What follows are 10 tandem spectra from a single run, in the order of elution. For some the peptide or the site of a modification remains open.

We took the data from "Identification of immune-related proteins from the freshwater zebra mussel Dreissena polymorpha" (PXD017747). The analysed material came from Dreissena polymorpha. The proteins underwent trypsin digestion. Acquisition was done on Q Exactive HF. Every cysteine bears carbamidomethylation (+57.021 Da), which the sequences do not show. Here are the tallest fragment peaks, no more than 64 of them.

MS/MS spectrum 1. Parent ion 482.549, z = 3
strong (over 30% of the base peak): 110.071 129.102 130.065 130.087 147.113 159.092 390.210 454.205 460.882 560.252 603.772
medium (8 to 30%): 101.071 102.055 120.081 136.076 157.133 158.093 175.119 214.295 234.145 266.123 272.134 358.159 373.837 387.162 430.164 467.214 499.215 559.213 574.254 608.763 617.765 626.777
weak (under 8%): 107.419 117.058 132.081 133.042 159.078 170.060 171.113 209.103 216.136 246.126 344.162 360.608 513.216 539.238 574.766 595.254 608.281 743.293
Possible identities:
#1 RDDGDRM[Oxidation]YWSK selected as M+1 (90%)
#2 RDDGDRMYW[Oxidation]SK selected as M+1 (5%)
Protein: NTR domain-containing protein (DPMN_172131, A0A9D4E2J1)
Peak labels for the leading candidate: y1-H2O = 129.102, y1-NH3 = 130.087, imm(Y) = 136.076, y1 = 147.113, imm(W) = 159.092, y2-H2O = 216.136, y2 = 234.145, b2 = 272.134, b6²⁺ = 358.159, b3 = 387.162, prec-CH4SO³⁺ = 460.882, b5 = 559.213

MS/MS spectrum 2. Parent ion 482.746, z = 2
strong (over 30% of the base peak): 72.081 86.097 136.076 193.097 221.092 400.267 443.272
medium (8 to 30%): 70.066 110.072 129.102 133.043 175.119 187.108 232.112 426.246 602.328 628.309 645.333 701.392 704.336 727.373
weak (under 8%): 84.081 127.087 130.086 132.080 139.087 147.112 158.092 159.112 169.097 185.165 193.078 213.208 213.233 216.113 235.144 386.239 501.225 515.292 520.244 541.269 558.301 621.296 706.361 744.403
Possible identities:
#1 GYVSDPK[Carbamyl]R (85%)
Protein: Complement component C3 (DPMN_128616, A0A9D4H4B5)
Peak labels: imm(P) = 70.066, imm(V) = 72.081, imm(Y) = 136.076, y1-NH3 = 158.092, int. VS-CO = 159.112, int. VS-H2O = 169.097, y1 = 175.119, int. VS = 187.108, a2 = 193.097, b2 = 221.092, y3-NH3 = 426.246, y3 = 443.272, y4-NH3 = 541.269, y4 = 558.301, y5-NH3 = 628.309, y5 = 645.333, y6-NH3 = 727.373, y6 = 744.403

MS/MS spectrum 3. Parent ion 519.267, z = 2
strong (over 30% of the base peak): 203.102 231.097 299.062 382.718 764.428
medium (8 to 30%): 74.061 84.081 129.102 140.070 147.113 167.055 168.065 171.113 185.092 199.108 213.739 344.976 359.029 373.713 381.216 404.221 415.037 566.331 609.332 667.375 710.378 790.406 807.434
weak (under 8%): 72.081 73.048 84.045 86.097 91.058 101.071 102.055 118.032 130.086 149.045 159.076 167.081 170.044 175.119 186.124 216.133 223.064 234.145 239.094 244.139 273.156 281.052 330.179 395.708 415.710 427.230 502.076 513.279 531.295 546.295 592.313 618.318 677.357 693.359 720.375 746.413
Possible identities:
#1 TEPTGK[Carbamyl]FSK (90%)
Protein: Uncharacterized protein (DPMN_121836, A0A9D4GNJ1)
Peak labels: a1 = 74.061, imm(E-H2O) = 84.045, imm(K-NH3) = 84.081, imm(E) = 102.055, y1-H2O = 129.102, y1-NH3 = 130.086, y1 = 147.113, a2 = 203.102, y2-H2O = 216.133, b2 = 231.097, y2 = 234.145, int. TGK[Carbamyl] = 330.179, y3 = 381.216, y7-NH3²⁺ = 395.708, y7²⁺ = 404.221, int. PTGK[Carbamyl] = 427.230, y5-NH3 = 592.313, y5 = 609.332, y6-NH3 = 693.359, y6 = 710.378, y7-NH3 = 790.406, y7 = 807.434

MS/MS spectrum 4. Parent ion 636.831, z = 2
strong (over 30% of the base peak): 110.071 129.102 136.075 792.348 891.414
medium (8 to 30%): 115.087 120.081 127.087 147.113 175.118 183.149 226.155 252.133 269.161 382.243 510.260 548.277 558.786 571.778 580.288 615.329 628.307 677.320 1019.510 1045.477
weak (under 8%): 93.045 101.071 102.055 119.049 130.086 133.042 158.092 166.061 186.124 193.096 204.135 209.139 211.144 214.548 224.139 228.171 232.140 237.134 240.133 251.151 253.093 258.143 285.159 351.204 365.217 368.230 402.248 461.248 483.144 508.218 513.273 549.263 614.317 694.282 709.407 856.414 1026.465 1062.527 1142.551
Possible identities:
#1 LPK[Carbamyl]VDESTQGR (85%)
Protein: Vitellogenin domain-containing protein (DPMN_192633, A0A9D4BFA6)
Peak labels: imm(Q) = 101.071, imm(E) = 102.055, y1-NH3 = 158.092, y1 = 175.118, a2 = 183.149, b2 = 211.144, y2 = 232.140, b3-NH3 = 365.217, int. PK[Carbamyl]V = 368.230, b3 = 382.243, y4 = 461.248, y5 = 548.277, y10-NH3²⁺ = 571.778, y10²⁺ = 580.288, y6 = 677.320, y7 = 792.348, y8 = 891.414, y10-NH3 = 1142.551

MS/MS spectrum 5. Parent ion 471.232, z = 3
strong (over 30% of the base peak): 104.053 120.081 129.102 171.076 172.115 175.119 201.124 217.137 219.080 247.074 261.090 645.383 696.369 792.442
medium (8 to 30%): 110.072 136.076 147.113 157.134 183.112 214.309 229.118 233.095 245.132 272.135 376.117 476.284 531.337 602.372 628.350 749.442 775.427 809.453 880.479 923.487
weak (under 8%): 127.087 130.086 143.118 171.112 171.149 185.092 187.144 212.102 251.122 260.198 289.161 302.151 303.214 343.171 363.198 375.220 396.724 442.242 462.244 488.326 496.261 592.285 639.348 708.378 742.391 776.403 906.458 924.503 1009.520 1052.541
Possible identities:
#1 IDMEMFNGK[Carbamyl]KR (85%)
Protein: Fibrinogen C-terminal domain-containing protein (DPMN_145812, A0A9D4J1J3)
Peak labels: imm(M) = 104.053, imm(F) = 120.081, y1 = 175.119, a2 = 201.124, b2 = 229.118, y2 = 303.214, int. NGK[Carbamyl] = 343.171, int. DME = 376.117, y6²⁺ = 396.724, y7²⁺ = 462.244, y4 = 531.337, y9²⁺ = 592.285, y5-NH3 = 628.350, y5 = 645.383, y6-NH3 = 775.427, y6 = 792.442, y7-NH3 = 906.458, y7 = 923.487, y8 = 1052.541

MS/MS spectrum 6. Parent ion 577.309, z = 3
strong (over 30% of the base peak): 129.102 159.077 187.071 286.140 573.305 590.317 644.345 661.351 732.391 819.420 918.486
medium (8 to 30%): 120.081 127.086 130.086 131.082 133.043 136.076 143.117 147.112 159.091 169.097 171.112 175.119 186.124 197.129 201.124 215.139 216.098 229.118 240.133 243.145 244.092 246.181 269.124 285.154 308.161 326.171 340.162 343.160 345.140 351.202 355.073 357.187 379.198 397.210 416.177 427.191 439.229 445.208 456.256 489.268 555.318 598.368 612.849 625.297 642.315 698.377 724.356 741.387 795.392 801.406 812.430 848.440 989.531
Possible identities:
#1 DAVAK[Carbamyl]NVAVSAATNEVK (90%)
Protein: Uncharacterized protein (DPMN_145644, A0A9D4J1D9)
Peak labels: y1-H2O = 129.102, y1-NH3 = 130.086, int. AV-CO = 143.117, y1 = 147.112, a2 = 159.077, int. AV = 171.112, b2 = 187.071, int. EV-CO = 201.124, int. TN = 216.098, int. EV = 229.118, int. AK[Carbamyl] = 243.145, int. NE = 244.092, y2 = 246.181, int. NVA = 285.154, b3 = 286.140, int. NEV = 343.160, int. TNE = 345.140, int. AK[Carbamyl]N = 357.187, int. ATNE = 416.177, b9²⁺ = 456.256, y4 = 489.268, y5 = 590.317, b6-NH3 = 625.297, b6 = 642.315, y6 = 661.351, b7-NH3 = 724.356, y7 = 732.391, b7 = 741.387, b8-NH3 = 795.392, y8-H2O = 801.406, b8 = 812.430, y8 = 819.420, y9 = 918.486, y10 = 989.531

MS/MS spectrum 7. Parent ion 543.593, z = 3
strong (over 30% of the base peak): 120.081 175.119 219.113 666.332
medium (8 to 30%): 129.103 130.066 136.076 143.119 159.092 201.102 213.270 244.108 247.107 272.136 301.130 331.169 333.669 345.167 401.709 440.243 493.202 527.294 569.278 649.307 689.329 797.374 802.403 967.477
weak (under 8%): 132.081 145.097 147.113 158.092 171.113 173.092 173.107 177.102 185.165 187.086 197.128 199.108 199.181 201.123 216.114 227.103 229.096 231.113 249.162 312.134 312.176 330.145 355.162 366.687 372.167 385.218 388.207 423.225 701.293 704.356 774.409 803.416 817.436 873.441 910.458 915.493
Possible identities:
#1 [Acetyl]-GFTAGWGLMPEQHR (85%)
Protein: C3/C5 convertase (DPMN_149684, A0A9D4J5J2)
Peak labels: imm(F) = 120.081, int. GL-CO = 143.119, int. TA-CO = 145.097, y1-NH3 = 158.092, imm(W) = 159.092, int. GL = 171.113, int. TA = 173.092, y1 = 175.119, int. PE-CO = 199.108, int. GW-CO = 216.114, a2 = 219.113, int. PE = 227.103, b2-H2O = 229.096, int. GW = 244.108, b2 = 247.107, int. GWG = 301.130, y2 = 312.176, b3-H2O = 330.145, y5²⁺ = 333.669, int. PEQ = 355.162, int. AGWG = 372.167, y4 = 569.278, y5-NH3 = 649.307, y5 = 666.332, y6 = 797.374, y7 = 910.458, y8 = 967.477

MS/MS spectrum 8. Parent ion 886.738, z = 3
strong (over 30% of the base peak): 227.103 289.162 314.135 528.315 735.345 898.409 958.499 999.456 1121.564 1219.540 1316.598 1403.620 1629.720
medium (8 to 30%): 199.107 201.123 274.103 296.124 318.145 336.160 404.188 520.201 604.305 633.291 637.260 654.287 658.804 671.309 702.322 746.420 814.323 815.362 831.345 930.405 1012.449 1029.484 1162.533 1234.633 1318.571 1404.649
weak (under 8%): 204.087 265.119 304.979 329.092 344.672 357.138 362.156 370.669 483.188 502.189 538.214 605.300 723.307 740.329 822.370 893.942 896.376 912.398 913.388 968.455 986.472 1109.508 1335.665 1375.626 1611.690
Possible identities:
#1 QEQNK[Carbamyl]CVVPESPGYTYMSLDGGR (90%)
Peak labels: int. PE-CO = 199.107, int. SL = 201.123, int. PE = 227.103, int. YT = 265.119, y3 = 289.162, int. PES-H2O = 296.124, int. PES = 314.135, int. PGY = 318.145, b5²⁺ = 336.160, y4 = 404.188, b4-NH3 = 483.188, y6 = 604.305, b5-NH3 = 654.287, y12²⁺ = 658.804, b5 = 671.309, y13²⁺ = 702.322, y7 = 735.345, b13-NH3²⁺ = 740.329, b6-NH3 = 814.323, y15²⁺ = 815.362, b6 = 831.345, y8 = 898.409, b7-H2O = 912.398, b7-NH3 = 913.388, b7 = 930.405, y9 = 999.456, b8-NH3 = 1012.449, b8 = 1029.484, b9-NH3 = 1109.508, y10 = 1162.533, y11 = 1219.540, y12 = 1316.598, y13 = 1403.620, y15-H2O = 1611.690, y15 = 1629.720

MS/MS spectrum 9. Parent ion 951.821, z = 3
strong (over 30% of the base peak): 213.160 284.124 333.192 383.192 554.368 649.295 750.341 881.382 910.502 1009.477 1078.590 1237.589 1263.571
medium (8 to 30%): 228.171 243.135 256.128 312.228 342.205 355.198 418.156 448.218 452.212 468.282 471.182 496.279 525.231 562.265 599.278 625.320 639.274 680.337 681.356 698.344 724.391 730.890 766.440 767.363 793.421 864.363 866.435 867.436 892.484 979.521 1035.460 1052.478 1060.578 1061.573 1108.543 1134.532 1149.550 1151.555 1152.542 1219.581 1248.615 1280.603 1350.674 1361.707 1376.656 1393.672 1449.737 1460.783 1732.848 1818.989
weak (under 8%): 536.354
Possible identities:
#1 VIVKNPDGSPAPGEVIEVK[Carbamyl]MTSNDWK (90%)
Protein: Alpha-2-macroglobulin (DPMN_107739, A0A9D4K7I7)
Peak labels: b2 = 213.160, int. VK = 228.171, int. IE = 243.135, int. SPA = 256.128, int. PGE = 284.124, b3 = 312.228, y2 = 333.192, int. EVI = 342.205, int. PGEV = 383.192, int. TSND = 418.156, y3 = 448.218, int. PAPGE = 452.212, int. PGEVI = 496.279, int. PDGSPA = 525.231, b5-H2O = 536.354, b5 = 554.368, y4 = 562.265, int. PGEVIE = 625.320, y5 = 649.295, b14²⁺ = 681.356, b15²⁺ = 730.890, y6 = 750.341, b7 = 766.440, y7-NH3 = 864.363, y7 = 881.382, b9-H2O = 892.484, b9 = 910.502, y8-NH3 = 1035.460, y8 = 1052.478, b11-H2O = 1060.578, b11-NH3 = 1061.573, b11 = 1078.590, y9-NH3 = 1134.532, y9 = 1151.555, y10-NH3 = 1263.571, y10 = 1280.603, b14 = 1361.707, y11-NH3 = 1376.656, y11 = 1393.672, b15 = 1460.783

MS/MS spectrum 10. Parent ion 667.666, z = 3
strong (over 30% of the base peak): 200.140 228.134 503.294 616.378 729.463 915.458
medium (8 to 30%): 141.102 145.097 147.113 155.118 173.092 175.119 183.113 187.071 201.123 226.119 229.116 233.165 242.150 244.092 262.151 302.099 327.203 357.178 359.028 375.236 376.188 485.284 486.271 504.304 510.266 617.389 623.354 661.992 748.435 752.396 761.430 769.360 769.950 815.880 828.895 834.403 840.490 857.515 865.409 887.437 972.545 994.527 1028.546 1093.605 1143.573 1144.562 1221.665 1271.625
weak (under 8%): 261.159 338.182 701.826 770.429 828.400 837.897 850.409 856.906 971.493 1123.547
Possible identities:
#1 NIVLDLTAPSGITWGSYR with a potassium ion in place of a proton (+37.956 Da); the site is not settled (40%)
Peak labels: y1 = 175.119, a2 = 200.140, b2 = 228.134, b3 = 327.203, y2 = 338.182, int. TAPS = 357.178, prec-NH3³⁺ = 661.992, y6 = 769.360, y15-H2O²⁺ = 828.895, y15²⁺ = 837.897, y7-NH3 = 865.409, y16²⁺ = 887.437, y10 = 1123.547